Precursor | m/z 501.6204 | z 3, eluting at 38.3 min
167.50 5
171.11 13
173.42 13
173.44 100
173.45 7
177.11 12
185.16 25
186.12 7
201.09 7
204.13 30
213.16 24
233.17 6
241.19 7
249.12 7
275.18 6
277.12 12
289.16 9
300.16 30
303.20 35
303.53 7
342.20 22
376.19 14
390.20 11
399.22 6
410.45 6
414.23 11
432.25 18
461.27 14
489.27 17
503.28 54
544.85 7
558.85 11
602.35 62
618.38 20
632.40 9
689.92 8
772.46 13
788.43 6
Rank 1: IVEFIEGIVAEVGK (confidence 99%)
Modified residues: none
Mass error: +0.1 ppm
Fragment annotation: 204.13 = y2, 303.20 = y3, 432.25 = y4, 503.28 = y5, 772.46 = y8, 213.16 = b2, 342.20 = b3, 489.27 = b4, 602.35 = b5, 788.43 = b7, 186.12 = y2-H2O, 414.23 = y4-H2O, 185.16 = a2, 171.11 = internal GI, 201.09 = internal AE, 249.12 = internal EF-CO, 277.12 = internal EF, 300.16 = internal IEG, 376.19 = internal VEF, 390.20 = internal EFI, 399.22 = internal EGIV

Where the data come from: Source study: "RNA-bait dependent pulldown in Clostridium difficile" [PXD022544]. Taxonomy: Clostridioides difficile 630. Sample conditions: strain: 630; material: cell lysate; extract: RNA-bait pull-down eluate (streptavidin beads). Peptides were generated by digestion with trypsin. Tandem mass spectra were obtained on Orbitrap Fusion by means of HCD fragmentation.